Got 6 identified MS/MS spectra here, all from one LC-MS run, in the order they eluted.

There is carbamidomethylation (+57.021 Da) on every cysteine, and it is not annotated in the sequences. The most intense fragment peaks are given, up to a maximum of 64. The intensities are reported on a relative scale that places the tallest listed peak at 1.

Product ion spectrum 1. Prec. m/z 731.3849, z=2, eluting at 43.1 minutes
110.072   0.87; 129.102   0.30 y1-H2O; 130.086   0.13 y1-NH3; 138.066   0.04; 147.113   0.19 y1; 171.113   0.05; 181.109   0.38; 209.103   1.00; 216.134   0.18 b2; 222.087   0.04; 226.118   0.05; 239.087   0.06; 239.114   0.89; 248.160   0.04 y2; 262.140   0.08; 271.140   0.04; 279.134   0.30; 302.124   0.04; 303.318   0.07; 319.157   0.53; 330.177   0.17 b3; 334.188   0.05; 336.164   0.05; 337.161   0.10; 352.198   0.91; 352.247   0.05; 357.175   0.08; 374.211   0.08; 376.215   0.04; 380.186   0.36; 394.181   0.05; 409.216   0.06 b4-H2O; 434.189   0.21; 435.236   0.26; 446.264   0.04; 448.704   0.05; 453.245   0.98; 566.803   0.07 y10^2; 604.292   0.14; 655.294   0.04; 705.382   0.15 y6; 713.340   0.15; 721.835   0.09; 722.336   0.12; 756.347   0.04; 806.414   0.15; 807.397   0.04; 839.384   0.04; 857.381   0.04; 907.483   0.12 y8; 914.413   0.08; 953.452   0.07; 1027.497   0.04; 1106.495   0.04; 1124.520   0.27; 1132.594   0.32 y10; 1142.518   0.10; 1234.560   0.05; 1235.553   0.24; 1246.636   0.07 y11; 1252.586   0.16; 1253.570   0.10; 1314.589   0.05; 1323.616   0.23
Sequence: SKNPQTTPVNFTK [fairly confident, 90%]
Matched intensity: 15% | Residues whose order the peaks leave open: S1-K2, P4-Q5, P8-F11

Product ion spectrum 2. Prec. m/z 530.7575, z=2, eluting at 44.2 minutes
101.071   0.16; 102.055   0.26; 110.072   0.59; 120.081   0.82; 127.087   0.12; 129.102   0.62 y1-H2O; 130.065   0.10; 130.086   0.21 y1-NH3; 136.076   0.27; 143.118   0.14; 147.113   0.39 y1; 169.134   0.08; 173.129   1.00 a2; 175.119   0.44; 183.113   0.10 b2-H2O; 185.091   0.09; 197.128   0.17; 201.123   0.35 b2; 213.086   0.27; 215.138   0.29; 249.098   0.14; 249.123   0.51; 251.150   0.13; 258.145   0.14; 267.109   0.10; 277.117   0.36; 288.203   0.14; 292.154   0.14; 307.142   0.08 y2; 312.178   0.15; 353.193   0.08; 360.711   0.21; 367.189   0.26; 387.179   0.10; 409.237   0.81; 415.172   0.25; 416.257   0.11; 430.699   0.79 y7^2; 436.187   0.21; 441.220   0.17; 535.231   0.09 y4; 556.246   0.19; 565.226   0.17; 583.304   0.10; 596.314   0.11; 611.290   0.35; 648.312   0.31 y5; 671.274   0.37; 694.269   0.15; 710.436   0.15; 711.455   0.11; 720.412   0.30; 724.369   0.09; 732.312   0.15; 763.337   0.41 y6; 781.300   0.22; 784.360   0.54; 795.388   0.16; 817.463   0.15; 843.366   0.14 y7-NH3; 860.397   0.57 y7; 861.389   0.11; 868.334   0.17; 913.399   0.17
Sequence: TVPDLNNCK [confident, 99%]
Matched intensity: 30% | Residues whose order the peaks leave open: T1-V2

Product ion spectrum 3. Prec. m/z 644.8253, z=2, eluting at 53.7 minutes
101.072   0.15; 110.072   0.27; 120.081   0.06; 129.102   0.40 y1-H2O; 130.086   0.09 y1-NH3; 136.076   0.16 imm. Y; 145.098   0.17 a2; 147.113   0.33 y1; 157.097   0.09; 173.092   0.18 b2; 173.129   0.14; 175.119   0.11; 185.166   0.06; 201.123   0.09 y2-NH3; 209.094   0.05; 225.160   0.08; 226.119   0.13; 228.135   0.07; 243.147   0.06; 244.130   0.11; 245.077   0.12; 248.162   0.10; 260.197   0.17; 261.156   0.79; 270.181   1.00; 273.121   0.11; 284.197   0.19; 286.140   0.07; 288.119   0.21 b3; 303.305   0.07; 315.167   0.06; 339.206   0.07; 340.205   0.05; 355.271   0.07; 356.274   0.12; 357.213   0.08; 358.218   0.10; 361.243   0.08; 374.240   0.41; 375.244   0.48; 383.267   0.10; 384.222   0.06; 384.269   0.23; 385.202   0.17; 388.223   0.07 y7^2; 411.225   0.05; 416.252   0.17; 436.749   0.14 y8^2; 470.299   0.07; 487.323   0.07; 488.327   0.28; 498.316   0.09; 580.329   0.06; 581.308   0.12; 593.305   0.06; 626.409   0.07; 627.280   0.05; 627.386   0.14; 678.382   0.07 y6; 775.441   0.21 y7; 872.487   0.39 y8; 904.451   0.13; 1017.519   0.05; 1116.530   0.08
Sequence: TADEPPPYTVAK [confident, 99%]
Matched intensity: 25% | Residues whose order the peaks leave open: T1-A2, P7-A11

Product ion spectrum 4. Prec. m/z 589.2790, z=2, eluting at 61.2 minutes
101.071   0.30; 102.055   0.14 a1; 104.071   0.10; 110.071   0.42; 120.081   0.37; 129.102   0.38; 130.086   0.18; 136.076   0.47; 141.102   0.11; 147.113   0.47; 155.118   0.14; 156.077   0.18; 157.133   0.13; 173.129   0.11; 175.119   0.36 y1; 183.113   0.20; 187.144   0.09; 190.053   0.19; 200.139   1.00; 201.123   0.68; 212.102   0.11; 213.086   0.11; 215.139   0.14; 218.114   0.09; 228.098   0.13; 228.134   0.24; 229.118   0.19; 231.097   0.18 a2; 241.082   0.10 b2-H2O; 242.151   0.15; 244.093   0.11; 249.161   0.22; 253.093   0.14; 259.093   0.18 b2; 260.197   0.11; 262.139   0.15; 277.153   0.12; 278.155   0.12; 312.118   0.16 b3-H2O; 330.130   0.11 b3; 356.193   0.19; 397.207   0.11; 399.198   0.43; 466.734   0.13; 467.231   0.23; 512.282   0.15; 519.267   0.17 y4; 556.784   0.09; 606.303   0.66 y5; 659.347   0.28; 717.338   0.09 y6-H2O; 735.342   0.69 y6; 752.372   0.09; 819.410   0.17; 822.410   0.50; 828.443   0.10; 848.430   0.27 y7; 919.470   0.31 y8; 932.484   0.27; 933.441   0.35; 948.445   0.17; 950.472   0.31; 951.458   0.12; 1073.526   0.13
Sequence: EEALESMNVR [confident, 99%]
Matched intensity: 23% | Residues whose order the peaks leave open: M7-V9
Apparently also in the isolation window: NLQYFIHDK, 2+, precursor 589.30. Ions: y1 at 147.113 | b2 at 228.134 | y2 at 262.139 | b3 at 356.193 | y3 at 399.198 | y4 at 512.282 | y5 at 659.347 | y6 at 822.410 | y7 at 950.472

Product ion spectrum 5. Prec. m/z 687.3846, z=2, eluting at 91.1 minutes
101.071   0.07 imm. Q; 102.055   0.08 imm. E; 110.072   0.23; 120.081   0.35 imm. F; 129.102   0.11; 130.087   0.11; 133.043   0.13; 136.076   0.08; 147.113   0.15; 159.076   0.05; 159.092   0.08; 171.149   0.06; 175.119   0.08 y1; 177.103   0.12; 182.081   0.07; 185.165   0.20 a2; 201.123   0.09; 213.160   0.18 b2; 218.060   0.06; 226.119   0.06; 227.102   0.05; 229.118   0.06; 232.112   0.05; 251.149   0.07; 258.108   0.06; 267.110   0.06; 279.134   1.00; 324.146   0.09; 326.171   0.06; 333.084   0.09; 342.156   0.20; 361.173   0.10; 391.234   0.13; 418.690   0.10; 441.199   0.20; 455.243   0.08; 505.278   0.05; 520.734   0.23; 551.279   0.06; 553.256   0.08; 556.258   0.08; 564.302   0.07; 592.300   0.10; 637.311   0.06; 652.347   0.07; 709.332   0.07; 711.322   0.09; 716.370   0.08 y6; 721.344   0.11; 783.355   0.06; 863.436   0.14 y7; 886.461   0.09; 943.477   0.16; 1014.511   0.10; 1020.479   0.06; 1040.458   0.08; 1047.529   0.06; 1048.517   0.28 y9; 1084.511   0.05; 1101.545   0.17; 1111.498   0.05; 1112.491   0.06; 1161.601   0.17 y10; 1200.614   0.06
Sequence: VLLGQFENNLAR [fairly confident, 90%]
Matched intensity: 22% | Residues whose order the peaks leave open: V1-L2, G4-Q5, E7-A11

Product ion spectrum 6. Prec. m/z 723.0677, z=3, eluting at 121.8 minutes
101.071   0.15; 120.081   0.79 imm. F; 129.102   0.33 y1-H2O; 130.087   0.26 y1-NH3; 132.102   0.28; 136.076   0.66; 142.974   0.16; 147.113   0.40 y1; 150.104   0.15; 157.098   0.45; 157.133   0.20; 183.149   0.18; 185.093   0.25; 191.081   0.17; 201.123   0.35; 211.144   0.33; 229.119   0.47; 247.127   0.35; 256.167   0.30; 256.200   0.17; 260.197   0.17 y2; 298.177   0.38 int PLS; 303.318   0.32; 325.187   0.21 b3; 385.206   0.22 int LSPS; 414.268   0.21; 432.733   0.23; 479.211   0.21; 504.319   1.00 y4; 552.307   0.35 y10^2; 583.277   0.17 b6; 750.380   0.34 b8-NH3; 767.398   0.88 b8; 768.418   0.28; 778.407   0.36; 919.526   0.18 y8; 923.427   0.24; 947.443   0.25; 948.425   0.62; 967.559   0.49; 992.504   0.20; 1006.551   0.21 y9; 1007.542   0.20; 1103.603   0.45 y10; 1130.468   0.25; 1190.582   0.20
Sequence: NPLNSGLAPLSPSTSNIPFLK [fairly confident, 90%]
Matched intensity: 42% | Residues whose order the peaks leave open: N1-L3, N4-G6, L7-A8, P9-S11, T14-I17, P18-F19

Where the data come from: For digestion, trypsin was used. The fragmentation method was HCD.